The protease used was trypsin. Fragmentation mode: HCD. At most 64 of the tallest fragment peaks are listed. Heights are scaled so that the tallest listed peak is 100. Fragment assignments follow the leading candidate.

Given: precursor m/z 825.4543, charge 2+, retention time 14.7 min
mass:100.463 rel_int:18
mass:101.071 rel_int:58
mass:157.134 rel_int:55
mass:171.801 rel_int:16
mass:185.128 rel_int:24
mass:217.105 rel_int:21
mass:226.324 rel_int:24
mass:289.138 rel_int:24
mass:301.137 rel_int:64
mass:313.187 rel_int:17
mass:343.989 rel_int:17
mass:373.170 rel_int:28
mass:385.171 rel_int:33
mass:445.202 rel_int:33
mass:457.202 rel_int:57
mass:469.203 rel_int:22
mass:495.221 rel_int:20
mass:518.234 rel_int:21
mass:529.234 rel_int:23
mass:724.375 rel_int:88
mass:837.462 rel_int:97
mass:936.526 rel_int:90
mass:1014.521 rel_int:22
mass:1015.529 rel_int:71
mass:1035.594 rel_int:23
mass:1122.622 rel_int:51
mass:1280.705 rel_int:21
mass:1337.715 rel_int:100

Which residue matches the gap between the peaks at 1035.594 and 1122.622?
Delta = 87.028; match: serine (S) (residue mass 87.032).

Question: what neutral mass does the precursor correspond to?
1648.894 Da, the result of (m/z minus 1.00728) times 2.

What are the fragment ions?
724.375 = y7, 837.462 = y8, 936.526 = y9, 1035.594 = y10, 1122.622 = y11, 1280.705 = y13, 1337.715 = y14, 185.128 = b2, 313.187 = b3, 157.134 = a2, 101.071 = imm. Q

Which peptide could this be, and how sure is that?
ALQGGTSVVIANGTHPK
Certainty: 0.99